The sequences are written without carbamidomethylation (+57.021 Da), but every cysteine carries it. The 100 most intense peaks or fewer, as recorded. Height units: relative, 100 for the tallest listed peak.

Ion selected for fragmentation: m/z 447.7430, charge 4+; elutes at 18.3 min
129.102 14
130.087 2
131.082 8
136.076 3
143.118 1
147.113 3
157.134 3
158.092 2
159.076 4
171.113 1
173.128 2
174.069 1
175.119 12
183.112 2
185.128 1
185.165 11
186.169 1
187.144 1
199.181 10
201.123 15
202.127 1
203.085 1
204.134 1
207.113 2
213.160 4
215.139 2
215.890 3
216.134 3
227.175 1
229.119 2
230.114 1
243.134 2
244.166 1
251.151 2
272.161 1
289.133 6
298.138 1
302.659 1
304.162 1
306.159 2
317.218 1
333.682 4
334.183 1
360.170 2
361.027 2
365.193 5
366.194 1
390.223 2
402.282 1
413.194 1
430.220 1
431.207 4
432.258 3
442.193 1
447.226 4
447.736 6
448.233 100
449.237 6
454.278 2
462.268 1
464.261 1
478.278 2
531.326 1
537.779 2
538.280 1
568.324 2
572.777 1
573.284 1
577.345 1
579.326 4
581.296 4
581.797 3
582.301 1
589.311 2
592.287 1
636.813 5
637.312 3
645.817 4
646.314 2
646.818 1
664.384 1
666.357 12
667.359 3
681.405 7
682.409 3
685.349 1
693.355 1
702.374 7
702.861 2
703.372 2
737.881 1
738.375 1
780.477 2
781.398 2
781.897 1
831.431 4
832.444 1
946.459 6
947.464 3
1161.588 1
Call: IISAIESKDEGNERVK (99%)
Mods: none
Elemental formula: C75H130N22O28
Theoretical neutral mass: 1786.9425 Da
Mass error: +0.2 ppm
Explained intensity: 21%
Cleavages seen: 10 of 15
Observed mass: 1786.943 Da
Stretches of unproven order: A4-I5, E10-N12, R14-V15
Annotation: y1-H2O (129.102); y1-NH3 (130.087); y1 (147.113); a2 (199.181); b2 (227.175); internal-ISA (272.161); y3 (402.282); y4 (531.326); y9(2+) (537.779); y9(2+) 13C (538.280); y10-NH3(2+) (572.777); y10-NH3(2+) 13C (573.284); y10(2+) (581.296); y10(2+) 13C (581.797); y10(2+) 13C2 (582.301); y11-H2O(2+) (636.813); y11-H2O(2+) 13C (637.312); y11(2+) (645.817); y11(2+) 13C (646.314); y11(2+) 13C2 (646.818); y12-H2O(2+) (693.355); y13(2+) (737.881); y14(2+) (781.398); y14(2+) 13C (781.897); y7 (831.431); y8 (946.459); y8 13C (947.464); y10 (1161.588)

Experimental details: The sample was prepared from Echinococcus multilocularis. The protein sample was treated with trypsin for digestion. Ions fragmented via HCD.